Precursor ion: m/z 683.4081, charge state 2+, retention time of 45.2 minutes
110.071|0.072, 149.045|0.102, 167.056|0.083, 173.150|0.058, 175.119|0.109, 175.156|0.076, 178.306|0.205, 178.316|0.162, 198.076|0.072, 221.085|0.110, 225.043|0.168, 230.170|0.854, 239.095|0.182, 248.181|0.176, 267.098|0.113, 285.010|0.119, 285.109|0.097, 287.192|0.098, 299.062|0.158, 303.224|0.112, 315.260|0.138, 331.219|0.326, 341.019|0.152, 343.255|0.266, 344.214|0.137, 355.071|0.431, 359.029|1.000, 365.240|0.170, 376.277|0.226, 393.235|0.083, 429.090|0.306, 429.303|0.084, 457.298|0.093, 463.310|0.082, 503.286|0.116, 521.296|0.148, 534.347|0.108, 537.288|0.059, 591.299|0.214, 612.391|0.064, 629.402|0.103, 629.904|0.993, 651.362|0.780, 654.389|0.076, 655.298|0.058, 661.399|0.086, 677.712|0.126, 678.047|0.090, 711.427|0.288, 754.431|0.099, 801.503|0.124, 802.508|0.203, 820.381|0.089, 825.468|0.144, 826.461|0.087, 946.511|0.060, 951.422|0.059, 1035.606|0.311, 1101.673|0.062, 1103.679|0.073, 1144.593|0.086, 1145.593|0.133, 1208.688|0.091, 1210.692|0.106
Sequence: [+229.1629]-TPIAGYASK[+229.1629], strong
Formula: C57[13C]8H106N12[15N]2O17 | Order taken from the database: P2-I3, G5-Y6
Peak annotations: y1 at 376.28, y2 at 463.31, y3 at 534.35, y5 at 754.43, y6 at 825.47, y8 at 1035.61, b1 at 331.22, b4 at 612.39, a1 at 303.22, intact tag at 230.17

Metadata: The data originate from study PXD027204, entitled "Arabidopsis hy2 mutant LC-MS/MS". The sample was sourced from Arabidopsis thaliana. Experimental condition: strain: Col-4; material: seedlings; genotype: wild type; medium: half-strength Murashige and Skoog, 1% sucrose, agar; fraction: 5. The protease here was trypsin. Instrument used: Orbitrap Fusion Lumos. Fragmentation used: HCD.